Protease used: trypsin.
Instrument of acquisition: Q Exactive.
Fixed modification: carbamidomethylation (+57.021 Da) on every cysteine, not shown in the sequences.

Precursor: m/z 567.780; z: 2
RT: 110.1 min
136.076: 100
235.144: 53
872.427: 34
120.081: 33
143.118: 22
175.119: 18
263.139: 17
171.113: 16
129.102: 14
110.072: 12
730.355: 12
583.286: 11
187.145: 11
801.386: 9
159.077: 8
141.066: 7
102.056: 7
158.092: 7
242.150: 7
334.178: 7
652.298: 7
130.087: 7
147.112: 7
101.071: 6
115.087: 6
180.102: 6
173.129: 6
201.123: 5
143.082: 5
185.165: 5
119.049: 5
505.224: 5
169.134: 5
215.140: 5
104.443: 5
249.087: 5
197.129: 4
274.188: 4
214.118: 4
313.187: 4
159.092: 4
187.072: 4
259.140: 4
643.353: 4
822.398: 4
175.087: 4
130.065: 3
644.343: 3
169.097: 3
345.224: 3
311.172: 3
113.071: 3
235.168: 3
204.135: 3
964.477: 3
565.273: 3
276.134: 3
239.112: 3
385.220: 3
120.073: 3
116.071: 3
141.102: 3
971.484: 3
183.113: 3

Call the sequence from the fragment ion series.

A precursor at m/z 567.780 with charge 2+ means a neutral mass of 1133.545 Da.

y ladder, read from the C-terminal end, beginning with water plus a proton (19.018):
y1 175.119: +156.101 = R
y? 583.286: +408.167 = a gap of unknown composition
y? 730.355: +147.069 = F
y? 801.386: +71.031 = A
y? 872.427: +71.041 = A
y? 971.484: +99.057 = V
From the end of the y ladder to the whole peptide (MH+): 163.07 = Y

b fragments, read from the N-terminus, starting with one proton (1.007):
b2 263.139: +262.132 = a gap consistent with V + Y
b3 334.178: +71.039 = A

Combined: YVAAF[gap 408.167]R. These steps give only the mass of each gap.

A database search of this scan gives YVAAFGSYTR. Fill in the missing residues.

GSYT weighs 408.164, for the gap of 408.167.
Its calculated mass is 1133.551 Da, and the precursor gives 1133.545.

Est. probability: 0.99
Peak labels: internal-AA-28 115.087 | immonium F 120.081 | immonium Y 136.076 | internal-AA 143.082 | internal-VA-28 143.118 | y1-17 158.092 | internal-VA 171.113 | y1 175.119 | a2 235.144 | internal-VAA 242.150 | y2-17 259.140 | b2 263.139 | internal-AFG 276.134 | b3 334.178 | y5-18 565.273 | y5 583.286 | y6 730.355 | y7 801.386 | y8 872.427 | y9 971.484